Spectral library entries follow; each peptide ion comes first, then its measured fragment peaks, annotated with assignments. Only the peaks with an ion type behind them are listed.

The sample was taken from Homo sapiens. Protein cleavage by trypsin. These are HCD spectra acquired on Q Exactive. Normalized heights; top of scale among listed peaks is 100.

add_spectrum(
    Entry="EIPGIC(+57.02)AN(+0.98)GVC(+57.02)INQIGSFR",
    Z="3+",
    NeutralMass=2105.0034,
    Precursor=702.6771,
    ions={133.04: (31, "immonium C(cam)"), 155.08: (14, "int PG"), 175.12: (15, "y1"), 215.14: (44, "a2"), 243.11: (11, "int NQ"), 243.13: (13, "b2"), 246.13: (16, "int IC(+57.02)-CO"), 268.17: (6, "int IPG"), 274.12: (10, "int IC(+57.02)"), 322.19: (5, "y2"), 409.22: (14, "y3"), 428.19: (20, "int PGIC(+57.02)"), 466.24: (100, "y4"), 499.24: (16, "int PGIC(+57.02)A"), 579.33: (56, "y5"), 614.26: (15, "int PGIC(+57.02)AN(+0.98)"), 707.38: (30, "y6"), 804.40: (15, "y7-NH3"), 821.43: (76, "y7"), 839.36: (21, "b8-NH3"), 913.40: (9, "b9"), 932.44: (12, "y17(2+)"), 934.51: (26, "y8"), 1012.47: (5, "b10"), 1094.55: (28, "y9"), 1172.49: (8, "b11"), 1365.66: (5, "y12")}
)
Posterior probability: 95%